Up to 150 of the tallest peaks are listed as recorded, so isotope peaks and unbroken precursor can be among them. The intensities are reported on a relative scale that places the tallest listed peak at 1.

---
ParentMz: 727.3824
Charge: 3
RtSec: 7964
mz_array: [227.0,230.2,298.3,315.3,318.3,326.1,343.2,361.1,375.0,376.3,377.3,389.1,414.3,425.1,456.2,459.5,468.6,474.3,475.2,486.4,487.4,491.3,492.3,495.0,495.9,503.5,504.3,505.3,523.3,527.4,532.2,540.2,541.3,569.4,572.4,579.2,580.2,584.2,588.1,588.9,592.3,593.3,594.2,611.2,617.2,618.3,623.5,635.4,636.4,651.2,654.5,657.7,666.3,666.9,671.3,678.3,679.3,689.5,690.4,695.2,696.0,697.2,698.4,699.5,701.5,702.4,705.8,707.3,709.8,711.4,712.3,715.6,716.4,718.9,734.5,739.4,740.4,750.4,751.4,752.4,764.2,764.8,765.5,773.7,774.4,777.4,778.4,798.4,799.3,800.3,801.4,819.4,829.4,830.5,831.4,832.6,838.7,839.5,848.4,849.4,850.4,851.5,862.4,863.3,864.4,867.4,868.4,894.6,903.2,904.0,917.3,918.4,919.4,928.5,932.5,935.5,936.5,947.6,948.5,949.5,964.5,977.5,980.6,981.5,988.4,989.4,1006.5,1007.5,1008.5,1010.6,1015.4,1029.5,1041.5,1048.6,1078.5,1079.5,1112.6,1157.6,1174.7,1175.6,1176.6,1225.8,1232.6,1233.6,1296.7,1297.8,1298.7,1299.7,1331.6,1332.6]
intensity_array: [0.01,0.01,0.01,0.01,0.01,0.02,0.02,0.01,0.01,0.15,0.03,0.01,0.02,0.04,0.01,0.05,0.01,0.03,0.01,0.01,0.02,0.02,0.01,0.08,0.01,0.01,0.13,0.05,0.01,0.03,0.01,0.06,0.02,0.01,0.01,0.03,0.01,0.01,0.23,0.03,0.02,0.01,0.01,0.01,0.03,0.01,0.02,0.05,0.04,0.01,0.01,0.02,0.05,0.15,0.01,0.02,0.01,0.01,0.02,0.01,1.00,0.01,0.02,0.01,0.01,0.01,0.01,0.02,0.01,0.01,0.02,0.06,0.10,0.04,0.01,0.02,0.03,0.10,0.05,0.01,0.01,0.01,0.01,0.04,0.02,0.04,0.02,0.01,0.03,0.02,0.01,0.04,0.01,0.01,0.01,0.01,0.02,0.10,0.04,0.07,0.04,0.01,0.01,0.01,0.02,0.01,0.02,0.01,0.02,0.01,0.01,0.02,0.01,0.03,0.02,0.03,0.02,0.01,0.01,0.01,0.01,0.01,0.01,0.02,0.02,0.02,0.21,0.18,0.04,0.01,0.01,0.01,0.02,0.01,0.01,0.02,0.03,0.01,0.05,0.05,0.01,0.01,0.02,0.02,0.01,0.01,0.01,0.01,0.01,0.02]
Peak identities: 376.3 = y1; 504.3 = y2; 635.4 = y3; 750.4 = y4; 849.4 = y5; 1174.7 = y8; 588.1 = y8^2; 666.9 = y10^2; 377.3 = b1; 777.4 = b5; 848.4 = b6; 935.5 = b7; 1006.5 = b8; 666.3 = b11^2; 495.0 = b8-18^2; 505.3 = y2 M+1; 751.4 = y4 M+1; 778.4 = b5 M+1; 850.4 = y5 M+1; 936.5 = b7 M+1
Peptide call: [TMT6plex]-FDEGVASAPEVVDMQK[TMT6plex]
Conf.: 99%
Monoisotopic mass: 2179.1237 Da; Matched intensity: 32%; Protein match: Activating signal cointegrator 1 complex subunit 2 (ASCC2, Q9H1I8); Organism: Homo sapiens; Residues whose order the peaks leave open: D2-V5, P9-V11

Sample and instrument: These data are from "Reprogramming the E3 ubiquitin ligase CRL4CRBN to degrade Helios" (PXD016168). The biological material was derived from Homo sapiens. Recorded for this sample: run type: fraction series; strain: Jurkat; material: cells; health: T-cell acute lymphoblastic leukemia cell line; time: 4 hours; tmt channels: vehicle (DMSO) x3, ALV1 1 µM, ALV2 1 µM; fraction: 5. The peptides come from proteins digested with trypsin. The spectra come from Orbitrap Fusion Lumos, and fragmentation was by CID. The fragment scans are low resolution (about ±0.5 m/z).